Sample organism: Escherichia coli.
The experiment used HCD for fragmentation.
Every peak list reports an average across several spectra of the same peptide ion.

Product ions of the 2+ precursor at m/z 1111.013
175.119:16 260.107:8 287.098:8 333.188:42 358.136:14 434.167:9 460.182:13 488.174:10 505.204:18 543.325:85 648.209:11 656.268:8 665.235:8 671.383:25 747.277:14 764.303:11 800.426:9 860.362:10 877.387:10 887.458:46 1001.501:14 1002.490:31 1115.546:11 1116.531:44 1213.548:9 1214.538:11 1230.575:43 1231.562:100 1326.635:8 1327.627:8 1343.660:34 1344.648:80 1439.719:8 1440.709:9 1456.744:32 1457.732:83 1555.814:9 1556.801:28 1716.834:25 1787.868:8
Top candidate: FDGNAC[+57.0215]VLLN[+0.9840]NN[+0.9840]SEQPIGTR (confidence 70%); FDGNAC[+57.0215]VLLN[+0.9840]N[+0.9840]NSEQPIGTR (confidence 25%)
Protein: Large ribosomal subunit protein uL14 (rplN, P0ADY3)
Residues: 79-98
Organism: Escherichia coli
Assigned peaks for the first candidate:
  1231.562 y11
  543.325 y5
  1457.732 y13
  1344.648 y12
  887.458 y8
  1116.531 y10
  333.188 y3
  1002.490 y9
  1556.801 y14
  671.383 y6
  1716.834 y15
  505.204 b5
  175.119 y1
  358.136 internal DGNA
  747.277 b7-NH3
  764.303 b7
  1214.538 y11-NH3
  648.209 b6-NH3
  860.362 b8-NH3
  877.387 b8
  488.174 b5-NH3
  1213.548 y11-H2O
  800.426 y7
  1440.709 y13-NH3
  434.167 b4
  1327.627 y12-H2O iso1
  1787.868 y16
  260.107 internal C[+57.0215]V
  665.235 b6
  1326.635 y12-H2O
  287.098 internal DGN
  1439.719 y13-H2O